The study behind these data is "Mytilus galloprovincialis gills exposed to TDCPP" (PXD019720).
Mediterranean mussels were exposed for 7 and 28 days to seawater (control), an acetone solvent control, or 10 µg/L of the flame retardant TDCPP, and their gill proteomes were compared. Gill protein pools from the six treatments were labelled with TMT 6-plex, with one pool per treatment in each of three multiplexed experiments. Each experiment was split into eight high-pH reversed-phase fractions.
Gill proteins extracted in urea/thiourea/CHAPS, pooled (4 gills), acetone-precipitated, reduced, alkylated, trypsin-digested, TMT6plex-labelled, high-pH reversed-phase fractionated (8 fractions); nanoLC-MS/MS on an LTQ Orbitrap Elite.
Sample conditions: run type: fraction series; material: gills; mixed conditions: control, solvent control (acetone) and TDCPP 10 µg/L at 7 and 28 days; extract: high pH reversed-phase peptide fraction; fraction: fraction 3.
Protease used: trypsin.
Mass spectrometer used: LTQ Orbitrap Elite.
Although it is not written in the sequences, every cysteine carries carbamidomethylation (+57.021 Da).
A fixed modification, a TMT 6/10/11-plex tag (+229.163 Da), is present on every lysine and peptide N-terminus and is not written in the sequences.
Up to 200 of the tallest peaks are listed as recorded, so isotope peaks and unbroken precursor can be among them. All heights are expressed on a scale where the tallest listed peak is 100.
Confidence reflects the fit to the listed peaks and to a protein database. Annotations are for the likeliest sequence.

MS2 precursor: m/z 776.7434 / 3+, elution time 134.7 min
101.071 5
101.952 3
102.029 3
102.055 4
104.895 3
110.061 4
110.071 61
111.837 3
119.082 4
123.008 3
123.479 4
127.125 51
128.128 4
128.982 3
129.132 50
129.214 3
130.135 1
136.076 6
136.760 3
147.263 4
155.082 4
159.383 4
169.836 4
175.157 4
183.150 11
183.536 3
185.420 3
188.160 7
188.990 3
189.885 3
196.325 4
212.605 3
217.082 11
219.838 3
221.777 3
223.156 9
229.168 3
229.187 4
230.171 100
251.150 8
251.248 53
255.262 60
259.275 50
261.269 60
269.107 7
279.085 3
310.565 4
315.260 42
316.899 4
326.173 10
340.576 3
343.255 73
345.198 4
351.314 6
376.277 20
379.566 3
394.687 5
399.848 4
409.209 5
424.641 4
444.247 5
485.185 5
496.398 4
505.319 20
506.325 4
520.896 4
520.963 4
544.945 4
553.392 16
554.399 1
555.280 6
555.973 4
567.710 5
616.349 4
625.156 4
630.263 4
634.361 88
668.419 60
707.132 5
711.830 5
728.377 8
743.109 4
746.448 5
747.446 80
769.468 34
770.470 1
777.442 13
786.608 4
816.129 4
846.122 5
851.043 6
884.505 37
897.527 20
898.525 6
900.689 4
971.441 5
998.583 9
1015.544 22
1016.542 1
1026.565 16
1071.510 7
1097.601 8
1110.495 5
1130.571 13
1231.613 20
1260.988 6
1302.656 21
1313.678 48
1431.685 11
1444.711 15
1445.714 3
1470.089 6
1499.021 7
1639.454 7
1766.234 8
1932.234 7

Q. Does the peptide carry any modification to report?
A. No, there is none to report.

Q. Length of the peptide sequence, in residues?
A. A total of 16 residues.

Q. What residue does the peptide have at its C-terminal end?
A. K (lysine).

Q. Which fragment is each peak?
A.
376.277 → y1
505.319 → y2
634.361 → y3
747.446 → y4
884.505 → y5
1015.544 → y6
1130.571 → y7
1231.613 → y8
1302.656 → y9
343.255 → b1
553.392 → b3
668.419 → b4
769.468 → b5
897.527 → b6
1026.565 → b7
1097.601 → b8
1313.678 → b10
1444.711 → b11
616.349 → y3-18
315.260 → a1
217.082 → int. DT
223.156 → int. HL-28
251.150 → int. HL
269.107 → int. MH
326.173 → int. PID
485.185 → int. TDMH
555.280 → int. PIDTQ
101.071 → imm. Q
102.055 → imm. E
110.071 → imm. H
230.171 → cleaved tag
127.125 → reporter
128.128 → reporter
129.132 → reporter
130.135 → reporter
506.325 → y2 iso1
554.399 → b3 iso1
770.470 → b5 iso1
898.525 → b6 iso1
1016.542 → y6 iso1
1445.714 → b11 iso1

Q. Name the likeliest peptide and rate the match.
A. IPIDTQEATDMHLEEK, probability 99%